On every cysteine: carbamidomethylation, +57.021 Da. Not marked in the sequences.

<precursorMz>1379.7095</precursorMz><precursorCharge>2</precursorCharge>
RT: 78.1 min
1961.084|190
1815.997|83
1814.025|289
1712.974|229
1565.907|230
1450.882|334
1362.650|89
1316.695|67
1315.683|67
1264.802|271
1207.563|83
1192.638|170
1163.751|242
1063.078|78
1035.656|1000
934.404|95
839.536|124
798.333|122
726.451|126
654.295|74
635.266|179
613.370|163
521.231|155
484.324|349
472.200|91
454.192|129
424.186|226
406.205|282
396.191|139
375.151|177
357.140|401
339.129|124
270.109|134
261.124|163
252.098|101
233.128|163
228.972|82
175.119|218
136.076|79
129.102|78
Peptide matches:
1) (ac)-ASSSPYYFTFDWTKPVLIEPIVR, 99%
Molecular formula: C133H192N28O36
Mass error: -0.3 ppm
Intensity explained: 80%
Residues whose order the peaks leave open: A1-S4, P15-V16, P20-V22
Fragment matches:
ion	m/z
imm. Y	136.076
y1	175.119
int(PY-CO)	233.128
int(PY)	261.124
b3-H2O	270.109
b4-H2O	357.140
b4	375.151
int(FTF)	396.191
int(PYY)	424.186
b5-H2O	454.192
b5	472.200
y4	484.324
y5	613.370
b6	635.266
y6	726.451
b7	798.333
y7	839.536
y9	1035.656
y10	1163.751
y19 2+	1192.638
y11	1264.802
y12	1450.882
y13	1565.907
y14	1712.974
y15	1814.025
y16	1961.084

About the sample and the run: The sample: organism: Metallosphaera javensis; material: whole cells; treatment: none (host monoculture). The proteins underwent trypsin digestion. MS/MS on Orbitrap Exploris 480, fragmentation by HCD.